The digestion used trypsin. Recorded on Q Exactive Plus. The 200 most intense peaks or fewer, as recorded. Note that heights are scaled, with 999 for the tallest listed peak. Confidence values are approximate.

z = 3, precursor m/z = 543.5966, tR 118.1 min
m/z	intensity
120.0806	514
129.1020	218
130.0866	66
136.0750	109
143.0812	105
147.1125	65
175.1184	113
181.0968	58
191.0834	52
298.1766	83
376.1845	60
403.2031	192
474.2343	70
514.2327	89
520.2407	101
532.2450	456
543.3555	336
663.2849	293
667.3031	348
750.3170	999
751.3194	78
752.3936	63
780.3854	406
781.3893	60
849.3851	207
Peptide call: KFEDFLVSMENNR - near certain, 99%
Formula: C71H109N19O23S | Precursor error: +0.9 ppm | Bonds covered: 8 of 12 | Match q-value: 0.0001 | Observed mass: 1627.768 Da | Stretches of unproven order: K1-D4
Interpreted peaks:
immonium F	120.0806
y1	175.1184
internal DFL	376.1845
y3	403.2031
y4-H2O	514.2327
b4	520.2407
y4	532.2450
y5	663.2849
b5	667.3031
y6	750.3170
y6 M+1	751.3194
a6	752.3936
b6	780.3854
b6 M+1	781.3893
y7	849.3851